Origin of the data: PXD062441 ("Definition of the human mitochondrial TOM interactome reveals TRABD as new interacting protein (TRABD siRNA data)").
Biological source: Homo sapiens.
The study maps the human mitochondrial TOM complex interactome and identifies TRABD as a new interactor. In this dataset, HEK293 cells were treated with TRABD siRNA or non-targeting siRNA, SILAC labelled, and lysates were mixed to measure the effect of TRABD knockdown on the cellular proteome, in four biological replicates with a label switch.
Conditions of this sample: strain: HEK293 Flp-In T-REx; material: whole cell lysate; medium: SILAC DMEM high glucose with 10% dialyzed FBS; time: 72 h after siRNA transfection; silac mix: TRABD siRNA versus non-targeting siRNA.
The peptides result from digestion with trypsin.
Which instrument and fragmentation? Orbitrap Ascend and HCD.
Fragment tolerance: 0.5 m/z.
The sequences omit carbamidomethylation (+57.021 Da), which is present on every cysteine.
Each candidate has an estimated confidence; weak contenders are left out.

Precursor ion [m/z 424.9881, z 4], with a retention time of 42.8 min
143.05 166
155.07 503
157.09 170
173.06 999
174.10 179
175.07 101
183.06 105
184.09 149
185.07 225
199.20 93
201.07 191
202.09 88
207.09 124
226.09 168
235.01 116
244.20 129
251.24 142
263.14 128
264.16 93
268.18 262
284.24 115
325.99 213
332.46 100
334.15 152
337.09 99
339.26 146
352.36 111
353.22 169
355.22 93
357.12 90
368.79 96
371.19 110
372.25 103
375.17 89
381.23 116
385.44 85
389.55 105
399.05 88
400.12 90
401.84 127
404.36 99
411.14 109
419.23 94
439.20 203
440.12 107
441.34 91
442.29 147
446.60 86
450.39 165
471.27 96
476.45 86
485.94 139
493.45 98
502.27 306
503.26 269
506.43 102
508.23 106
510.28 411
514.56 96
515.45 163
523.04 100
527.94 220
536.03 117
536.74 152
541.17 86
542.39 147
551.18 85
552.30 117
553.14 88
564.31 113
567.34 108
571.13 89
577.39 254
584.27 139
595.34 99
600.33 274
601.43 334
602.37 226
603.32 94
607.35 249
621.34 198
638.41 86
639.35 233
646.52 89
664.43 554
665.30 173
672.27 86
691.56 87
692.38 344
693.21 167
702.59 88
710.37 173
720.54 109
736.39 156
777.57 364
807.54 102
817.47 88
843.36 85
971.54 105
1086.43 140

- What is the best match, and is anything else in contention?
  AELR[Label:13C(6)15N(4)]DDPIISTHLAK[Label:13C(6)15N(2)], probability 99%

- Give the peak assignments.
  {"y1": 155.07, "a2": 173.06, "b2-18": 183.06, "b2": 201.07, "y3": 339.26, "y7(2+)": 389.55, "b7(2+)": 404.36, "y4": 476.45, "y5": 577.39, "b5": 595.34, "y6": 664.43, "y6 M+1": 665.30, "y12(2+) or b6-18": 692.38, "b6": 710.37, "b13(2+)": 736.39, "y7": 777.57}

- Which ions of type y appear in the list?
  y1, y3, y4, y5, y6 and y7.

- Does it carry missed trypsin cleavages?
  None present.

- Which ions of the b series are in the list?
  b2, b5, b6, b7 and b13.

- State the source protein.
  26S proteasome non-ATPase regulatory subunit 11 (PSMD11, O00231), residues 311 to 325.